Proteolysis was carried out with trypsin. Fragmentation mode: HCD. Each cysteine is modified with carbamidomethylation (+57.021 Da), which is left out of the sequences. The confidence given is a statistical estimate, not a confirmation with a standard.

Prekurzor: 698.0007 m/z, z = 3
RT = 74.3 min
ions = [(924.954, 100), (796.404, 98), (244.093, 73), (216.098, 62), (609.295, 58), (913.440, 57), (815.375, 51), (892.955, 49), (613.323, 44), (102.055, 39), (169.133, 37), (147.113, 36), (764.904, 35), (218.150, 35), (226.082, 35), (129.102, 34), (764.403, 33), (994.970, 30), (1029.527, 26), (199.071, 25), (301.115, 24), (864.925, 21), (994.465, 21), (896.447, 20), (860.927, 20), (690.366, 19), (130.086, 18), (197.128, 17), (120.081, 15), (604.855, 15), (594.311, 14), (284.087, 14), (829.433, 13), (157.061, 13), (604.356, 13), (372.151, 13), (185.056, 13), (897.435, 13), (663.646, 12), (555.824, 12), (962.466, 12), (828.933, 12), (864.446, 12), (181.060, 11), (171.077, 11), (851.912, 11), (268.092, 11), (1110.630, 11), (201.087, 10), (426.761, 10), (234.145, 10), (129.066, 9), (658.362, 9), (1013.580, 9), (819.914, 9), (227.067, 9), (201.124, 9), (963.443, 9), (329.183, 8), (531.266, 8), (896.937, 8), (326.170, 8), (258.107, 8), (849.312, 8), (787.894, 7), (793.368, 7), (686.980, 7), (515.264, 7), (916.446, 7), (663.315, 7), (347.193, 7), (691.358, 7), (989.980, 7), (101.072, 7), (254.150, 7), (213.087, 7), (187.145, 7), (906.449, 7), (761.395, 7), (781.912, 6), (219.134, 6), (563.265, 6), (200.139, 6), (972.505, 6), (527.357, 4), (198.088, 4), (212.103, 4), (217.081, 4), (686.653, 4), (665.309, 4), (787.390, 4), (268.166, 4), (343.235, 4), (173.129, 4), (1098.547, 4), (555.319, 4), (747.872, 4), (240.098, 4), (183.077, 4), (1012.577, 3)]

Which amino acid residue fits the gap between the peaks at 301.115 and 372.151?
That is a gap of 71.036, so it matches alanine (A) (residue mass 71.037).

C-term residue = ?
Lysine, i.e. K.

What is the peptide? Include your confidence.
1) NEGAEPDLIRSSLM[+15.9949]SEEAK [99%]

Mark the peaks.
* 102.055 = imm(E)
* 129.102 = y1-H2O
* 130.086 = y1-NH3
* 147.113 = y1
* 200.139 = y2-H2O
* 201.124 = y2-NH3
* 216.098 = a2
* 218.150 = y2
* 226.082 = b2-H2O
* 227.067 = b2-NH3
* 240.098 = int EGA-H2O
* 244.093 = b2
* 258.107 = int EGA
* 284.087 = b3-NH3
* 301.115 = b3
* 326.170 = int PDL
* 329.183 = y3-H2O
* 347.193 = y3
* 372.151 = b4
* 563.265 = y5
* 658.362 = y12-CH4SO(2+)
* 690.366 = y12(2+)
* 747.872 = y13(2+)
* 764.403 = y14-CH4SO(2+)
* 764.904 = y14-CH4SO(2+) iso1
* 787.390 = y14-H2O(2+)
* 787.894 = y14-NH3(2+)
* 796.404 = y14(2+)
* 851.912 = y15-H2O(2+)
* 860.927 = y15(2+)
* 864.446 = y16-CH4SO(2+)
* 892.955 = y17-CH4SO(2+)
* 896.447 = y16(2+)
* 916.446 = y17-NH3(2+)
* 924.954 = y17(2+)

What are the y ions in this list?
y1, y2, y3, y5, y12, y13, y14, y15, y16 and y17.

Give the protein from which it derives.
Syntaxin-8 (STX8, Q9UNK0), residues 99 to 117.